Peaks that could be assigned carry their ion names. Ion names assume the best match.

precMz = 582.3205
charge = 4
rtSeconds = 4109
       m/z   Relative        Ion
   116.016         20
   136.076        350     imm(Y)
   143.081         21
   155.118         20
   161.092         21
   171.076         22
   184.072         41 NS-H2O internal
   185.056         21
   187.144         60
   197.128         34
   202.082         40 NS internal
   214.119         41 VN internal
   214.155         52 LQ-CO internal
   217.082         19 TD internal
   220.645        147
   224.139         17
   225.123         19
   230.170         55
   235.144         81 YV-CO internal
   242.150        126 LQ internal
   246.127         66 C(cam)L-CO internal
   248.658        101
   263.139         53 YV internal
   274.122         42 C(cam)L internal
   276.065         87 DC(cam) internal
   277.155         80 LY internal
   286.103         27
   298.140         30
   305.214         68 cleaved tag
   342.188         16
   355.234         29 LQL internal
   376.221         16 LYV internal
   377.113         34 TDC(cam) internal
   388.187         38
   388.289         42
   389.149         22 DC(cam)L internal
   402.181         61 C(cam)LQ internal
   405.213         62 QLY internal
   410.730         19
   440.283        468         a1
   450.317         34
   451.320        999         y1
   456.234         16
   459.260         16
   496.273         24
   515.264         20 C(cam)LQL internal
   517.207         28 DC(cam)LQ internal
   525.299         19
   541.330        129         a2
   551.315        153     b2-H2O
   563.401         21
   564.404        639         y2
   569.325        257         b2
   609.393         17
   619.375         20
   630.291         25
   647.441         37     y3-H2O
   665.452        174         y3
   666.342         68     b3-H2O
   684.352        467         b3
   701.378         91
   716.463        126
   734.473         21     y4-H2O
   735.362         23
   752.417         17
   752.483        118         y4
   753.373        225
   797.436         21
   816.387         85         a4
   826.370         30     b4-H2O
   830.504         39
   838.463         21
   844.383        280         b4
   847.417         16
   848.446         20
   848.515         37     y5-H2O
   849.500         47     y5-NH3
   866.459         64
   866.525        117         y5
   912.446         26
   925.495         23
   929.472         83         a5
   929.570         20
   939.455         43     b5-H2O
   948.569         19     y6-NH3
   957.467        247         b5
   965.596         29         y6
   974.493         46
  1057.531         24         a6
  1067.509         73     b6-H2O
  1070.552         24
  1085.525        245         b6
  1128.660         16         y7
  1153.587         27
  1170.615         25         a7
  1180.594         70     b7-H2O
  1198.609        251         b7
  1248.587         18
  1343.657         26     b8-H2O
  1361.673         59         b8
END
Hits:
- (tmtpro)-YTDC(cam)LQLYVNSTLK(tmtpro) (confidence 99%)
Mass error: -0.3 ppm
Cleavages seen: 12 of 13
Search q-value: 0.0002
Protein's organism: Rattus norvegicus
Observed mass: 2325.253 Da
Order not shown by the fragments: Y1-T2

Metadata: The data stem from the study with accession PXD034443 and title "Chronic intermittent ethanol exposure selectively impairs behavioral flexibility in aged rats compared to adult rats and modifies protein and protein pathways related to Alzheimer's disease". Sample source (organism): Rattus norvegicus. Experimental condition: material: hippocampus; time: young adult (8 weeks old at start); tmt mix: ethanol gavage and water gavage rats; fraction: 14. The digesting enzyme was trypsin. The mass spectrometer used for acquisition was Q Exactive HF.